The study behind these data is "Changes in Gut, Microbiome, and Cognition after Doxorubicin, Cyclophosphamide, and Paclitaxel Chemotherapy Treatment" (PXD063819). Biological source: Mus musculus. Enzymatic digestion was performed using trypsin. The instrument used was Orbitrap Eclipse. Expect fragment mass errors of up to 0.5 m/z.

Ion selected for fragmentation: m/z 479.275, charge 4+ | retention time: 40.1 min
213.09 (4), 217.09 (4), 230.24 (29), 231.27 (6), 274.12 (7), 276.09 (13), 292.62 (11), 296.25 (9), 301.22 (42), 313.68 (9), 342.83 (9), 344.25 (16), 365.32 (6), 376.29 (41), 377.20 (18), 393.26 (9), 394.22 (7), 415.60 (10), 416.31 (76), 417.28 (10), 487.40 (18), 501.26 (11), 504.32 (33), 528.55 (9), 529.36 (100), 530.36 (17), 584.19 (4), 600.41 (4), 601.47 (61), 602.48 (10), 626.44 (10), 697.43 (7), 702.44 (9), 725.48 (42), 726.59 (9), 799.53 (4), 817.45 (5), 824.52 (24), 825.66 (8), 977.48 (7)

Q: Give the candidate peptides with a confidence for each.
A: (+229.16)-ADIPVVIC(+57.02)DTPQK(+229.16)
Match probability: 99%

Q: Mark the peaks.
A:
y(1) 376.29
y(2) 504.32
y(3) 601.47
y(4) 702.44
y(5) 817.45
y(6) 977.48
b(1) 301.22
b(2) 416.31
b(3) 529.36
b(4) 626.44
b(4)++ 313.68
b(5) 725.48
b(6) 824.52
y(2)-NH3 487.40
y(5)-H2O 799.53
b(2) M+1 417.28
b(3) M+1 530.36
y(3) M+1 602.48
b(5) M+1 726.59
b(6) M+1 825.66

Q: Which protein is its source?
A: Long-chain-fatty-acid--CoA ligase 5 (Acsl5, Q8JZR0), residues 178 to 190.

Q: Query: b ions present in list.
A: b1, b2, b3, b4, b5 and b6.